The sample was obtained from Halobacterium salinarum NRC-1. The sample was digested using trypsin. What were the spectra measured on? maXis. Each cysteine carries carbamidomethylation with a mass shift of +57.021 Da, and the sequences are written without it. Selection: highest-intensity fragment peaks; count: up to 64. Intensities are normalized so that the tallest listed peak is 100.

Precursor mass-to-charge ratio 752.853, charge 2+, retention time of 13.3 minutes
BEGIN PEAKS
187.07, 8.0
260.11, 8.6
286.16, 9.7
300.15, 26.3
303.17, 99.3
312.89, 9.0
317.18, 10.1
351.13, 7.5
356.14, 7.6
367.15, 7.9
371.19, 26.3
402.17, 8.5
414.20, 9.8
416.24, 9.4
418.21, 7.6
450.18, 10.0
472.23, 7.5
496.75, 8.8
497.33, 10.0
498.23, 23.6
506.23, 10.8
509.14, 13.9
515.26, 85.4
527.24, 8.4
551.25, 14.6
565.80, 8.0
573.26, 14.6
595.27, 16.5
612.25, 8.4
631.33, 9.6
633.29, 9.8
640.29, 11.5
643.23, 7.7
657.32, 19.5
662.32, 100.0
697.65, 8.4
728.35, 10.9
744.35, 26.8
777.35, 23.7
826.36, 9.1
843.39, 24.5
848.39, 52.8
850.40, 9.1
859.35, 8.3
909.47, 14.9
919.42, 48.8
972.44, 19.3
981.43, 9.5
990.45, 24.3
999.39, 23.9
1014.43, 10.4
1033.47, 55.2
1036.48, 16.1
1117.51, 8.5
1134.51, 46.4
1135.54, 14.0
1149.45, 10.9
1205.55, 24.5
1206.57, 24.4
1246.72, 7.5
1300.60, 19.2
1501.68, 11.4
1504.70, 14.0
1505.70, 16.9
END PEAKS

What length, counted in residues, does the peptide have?
14 residues.

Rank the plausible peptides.
#1 DALATNAADFPDQR: secure

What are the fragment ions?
{"303.17": "y2", "418.21": "y3", "515.26": "y4", "662.32": "y5", "777.35": "y6", "848.39": "y7", "919.42": "y8", "1033.47": "y9", "1134.51": "y10", "1205.55": "y11", "187.07": "b2", "300.15": "b3", "371.19": "b4", "472.23": "b5", "657.32": "b7", "728.35": "b8", "843.39": "b9", "990.45": "b10", "498.23": "y4-NH3", "1300.60": "y12-H2O", "640.29": "b7-NH3", "826.36": "b9-NH3", "972.44": "b10-H2O", "744.35": "parent-NH3++", "1504.70": "parent", "1505.70": "parent isotope"}

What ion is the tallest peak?
It is y5 at m/z 662.32: the last 5 residues (FPDQR), charge 1+.

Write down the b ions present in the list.
b2, b3, b4, b5, b7, b8, b9 and b10.

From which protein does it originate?
ABC-type transport system periplasmicsubstrate-binding protein (Probable substrate sugar) (tsgA, Q9HR20), residues 106 to 119.

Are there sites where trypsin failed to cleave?
None.